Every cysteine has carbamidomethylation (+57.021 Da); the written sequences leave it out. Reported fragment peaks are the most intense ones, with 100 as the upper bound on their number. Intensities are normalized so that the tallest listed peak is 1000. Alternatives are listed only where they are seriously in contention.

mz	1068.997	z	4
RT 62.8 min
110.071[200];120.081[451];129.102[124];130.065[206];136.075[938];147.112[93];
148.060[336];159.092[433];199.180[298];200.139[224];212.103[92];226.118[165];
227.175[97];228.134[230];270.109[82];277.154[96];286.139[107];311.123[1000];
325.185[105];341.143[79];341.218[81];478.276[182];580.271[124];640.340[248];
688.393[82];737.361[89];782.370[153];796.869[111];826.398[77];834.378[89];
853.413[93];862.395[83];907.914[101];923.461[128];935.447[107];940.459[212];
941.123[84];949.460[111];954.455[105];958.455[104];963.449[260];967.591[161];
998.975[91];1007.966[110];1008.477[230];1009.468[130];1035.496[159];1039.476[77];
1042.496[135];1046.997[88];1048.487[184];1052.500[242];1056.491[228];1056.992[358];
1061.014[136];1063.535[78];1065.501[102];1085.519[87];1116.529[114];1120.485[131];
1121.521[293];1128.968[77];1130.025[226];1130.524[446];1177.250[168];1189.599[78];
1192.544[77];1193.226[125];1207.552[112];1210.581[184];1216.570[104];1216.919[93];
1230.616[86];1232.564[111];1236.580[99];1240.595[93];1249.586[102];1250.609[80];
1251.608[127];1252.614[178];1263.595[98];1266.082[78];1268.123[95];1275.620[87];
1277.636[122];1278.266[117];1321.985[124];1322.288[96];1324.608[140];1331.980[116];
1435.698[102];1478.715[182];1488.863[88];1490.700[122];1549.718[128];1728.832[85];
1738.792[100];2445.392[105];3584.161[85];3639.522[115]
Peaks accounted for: 311.123 = y2, 136.075 = immonium Y, 120.081 = immonium F, 1130.524 = b20²⁺ iso1, 159.092 = immonium W, 1056.992 = b19²⁺ iso1, 148.060 = y1, 199.180 = int II-CO, 1121.521 = y9, 963.449 = b18²⁺, 1052.500 = b10, 228.134 = b2, 1056.491 = b19²⁺, 1130.025 = b20²⁺, 200.139 = a2, 110.071 = immonium H, 1210.581 = b12, 478.276 = b4, 782.370 = b15-H2O²⁺, 1324.608 = b13, 1549.718 = y12, 923.461 = b9, 580.271 = int PDGPVN, 1232.564 = y10-NH3, 1007.966 = y17²⁺, 954.455 = b18-H2O²⁺, 1435.698 = b14-NH3, 1249.586 = y10, 227.175 = int II, 277.154 = int IY, 998.975 = y17-H2O²⁺, 737.361 = b7, 834.378 = y6, 862.395 = b16-H2O²⁺, 270.109 = int PDG, 341.218 = b3, 1192.544 = b12-H2O
Proposed peptide: NIIHGSDSVESANKECALWFPDGPVNWQSSLHSWIYE (90%)
Modifications: only the fixed ones; Elemental formula: C192H274N50O60S; Theoretical neutral mass: 4271.9647 Da; Bonds covered: 17 of 36; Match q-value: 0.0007

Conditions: The sample: organism: Brassica napus; material: rapeseed protein isolate; extract: alkaline extraction, acid precipitation, soluble at pH 7.2, ultrafiltration 3 kDa. Cleaved with trypsin. Run on Orbitrap Exploris 480, fragmented with HCD.